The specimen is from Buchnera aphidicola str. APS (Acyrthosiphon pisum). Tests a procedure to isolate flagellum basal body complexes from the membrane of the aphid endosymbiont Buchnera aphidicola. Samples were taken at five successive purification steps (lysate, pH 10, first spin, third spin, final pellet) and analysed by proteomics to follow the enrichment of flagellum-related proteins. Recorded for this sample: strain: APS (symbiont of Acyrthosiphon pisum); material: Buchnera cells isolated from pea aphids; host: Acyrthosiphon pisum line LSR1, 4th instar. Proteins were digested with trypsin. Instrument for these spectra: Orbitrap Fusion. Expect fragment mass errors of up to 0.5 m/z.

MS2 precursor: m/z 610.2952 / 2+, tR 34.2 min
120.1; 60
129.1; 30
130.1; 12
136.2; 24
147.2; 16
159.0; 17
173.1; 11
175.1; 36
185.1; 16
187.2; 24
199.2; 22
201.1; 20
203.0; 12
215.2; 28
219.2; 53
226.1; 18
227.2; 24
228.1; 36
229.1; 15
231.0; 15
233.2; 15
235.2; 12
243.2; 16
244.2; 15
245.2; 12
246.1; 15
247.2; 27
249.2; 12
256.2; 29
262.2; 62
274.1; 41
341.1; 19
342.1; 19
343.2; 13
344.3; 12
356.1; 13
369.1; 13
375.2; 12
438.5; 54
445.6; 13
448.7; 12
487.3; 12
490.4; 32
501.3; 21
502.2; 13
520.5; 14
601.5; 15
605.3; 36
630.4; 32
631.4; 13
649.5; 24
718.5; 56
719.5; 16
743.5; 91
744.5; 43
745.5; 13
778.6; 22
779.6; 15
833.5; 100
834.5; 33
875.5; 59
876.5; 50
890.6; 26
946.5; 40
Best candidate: DGTLDLDLDSR [0.99]
Modifications: none | Molecular formula: C49H82N14O22 | Precursor mass error: +2.5 ppm | Share of listed intensity explained: 31% | Bond coverage: 8 of 10 | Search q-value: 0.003 | Protein match: Anthranilate synthase component 1 (trpE, Q44695) | Order taken from the database: D1-G2, L8-D9
Marked peaks: 173.1 [b2], 175.1 [y1], 246.1 [a3], 256.2 [b3-H2O], 262.2 [y2], 274.1 [b3], 369.1 [b4-H2O], 490.4 [y4], 601.5 [p-H2O^2], 605.3 [y5], 718.5 [y6], 719.5 [y6+i], 833.5 [y7], 834.5 [y7+i], 946.5 [y8]